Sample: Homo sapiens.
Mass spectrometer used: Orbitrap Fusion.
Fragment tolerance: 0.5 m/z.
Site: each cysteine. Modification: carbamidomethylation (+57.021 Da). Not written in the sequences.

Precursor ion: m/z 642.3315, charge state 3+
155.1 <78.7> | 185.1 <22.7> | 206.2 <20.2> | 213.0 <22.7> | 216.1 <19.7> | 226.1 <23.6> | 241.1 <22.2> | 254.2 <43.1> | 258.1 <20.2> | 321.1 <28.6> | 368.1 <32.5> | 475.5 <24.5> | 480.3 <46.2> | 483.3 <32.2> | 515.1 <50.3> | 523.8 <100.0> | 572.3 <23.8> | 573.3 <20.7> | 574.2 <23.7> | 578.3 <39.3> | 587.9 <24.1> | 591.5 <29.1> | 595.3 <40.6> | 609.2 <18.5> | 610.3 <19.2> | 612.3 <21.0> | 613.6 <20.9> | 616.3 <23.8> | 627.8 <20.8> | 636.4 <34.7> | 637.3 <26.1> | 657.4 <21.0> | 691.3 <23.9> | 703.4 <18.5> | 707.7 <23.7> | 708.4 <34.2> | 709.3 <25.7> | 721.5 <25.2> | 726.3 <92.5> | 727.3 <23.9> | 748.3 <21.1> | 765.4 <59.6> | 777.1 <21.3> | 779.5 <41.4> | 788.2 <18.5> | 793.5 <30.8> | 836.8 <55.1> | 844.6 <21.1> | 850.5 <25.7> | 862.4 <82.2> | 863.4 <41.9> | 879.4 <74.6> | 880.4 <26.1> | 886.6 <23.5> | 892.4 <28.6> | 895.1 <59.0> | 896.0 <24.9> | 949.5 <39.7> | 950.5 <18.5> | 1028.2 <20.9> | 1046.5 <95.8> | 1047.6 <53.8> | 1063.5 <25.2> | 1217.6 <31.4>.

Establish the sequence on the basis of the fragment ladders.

Since the precursor at m/z 642.3315 has charge 3+, its neutral mass is 1923.973 Da.

y series, read from the C-terminus, beginning at water plus a proton (19.018):
y ion 155.1: +136.1 = unidentified residues
y ion 254.2: +99.1 = V
y ion 368.1: +113.9 = N
y ion 483.3: +115.2 = D
y ion 612.3: +129.0 = E
y ion 726.3: +114.0 = N
y ion 862.4: +136.1 = unidentified residues
y ion 949.5: +87.1 = S
y ion 1046.5: +97.0 = P
y ion 1217.6: +171.1 = a gap that may be G + N (this step gives no order)
Subtract the last y ion from the whole peptide (MH+): 707.4 = unidentified residues

b series, reading in from the N-terminus, initial value a proton (1.007):
b ion 595.3: +594.3 = unidentified residues
b ion 708.4: +113.1 = L/I
b ion 765.4: +57.0 = G
b ion 879.4: +114.0 = N
b ion 1063.5: +184.1 = a gap that may be A + L/I, or P + S (this step gives no order)

From these steps alone: (594.3 Da)LGNPS(136.1 Da)NEDNV(136.1 Da). Each L may be isoleucine.

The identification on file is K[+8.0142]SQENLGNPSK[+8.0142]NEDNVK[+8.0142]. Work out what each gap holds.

The gap of 594.3 is K[+8.0142]SQEN, calculated 594.285.
The gap of 136.1 is K[+8.0142], calculated 136.109.
The gap of 136.1 is K[+8.0142], calculated 136.109.
Whole peptide: calculated 1923.971 Da, measured 1923.973.

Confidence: high, 99%
Identified fragments: y1 = 155.1, y2 = 254.2, y3 = 368.1, y4 = 483.3, y5 = 612.3, y6 = 726.3, y7 = 862.4, y8 = 949.5, y8²⁺ = 475.5, y9 = 1046.5, y9²⁺ = 523.8, y11 = 1217.6, y11²⁺ = 609.2, y16²⁺ = 895.1, b4²⁺ = 241.1, b5 = 595.3, b6 = 708.4, b7 = 765.4, b8 = 879.4, b10 = 1063.5, b12²⁺ = 657.4, b14²⁺ = 779.5, b15²⁺ = 836.8, b2-H2O = 206.2, b5-NH3 = 578.3, b6-NH3 = 691.3, b7-NH3 = 748.3, precursor-H2O³⁺ = 636.4, y6 13C = 727.3, y7 13C = 863.4, b8 13C = 880.4, y8 13C = 950.5, y9 13C = 1047.6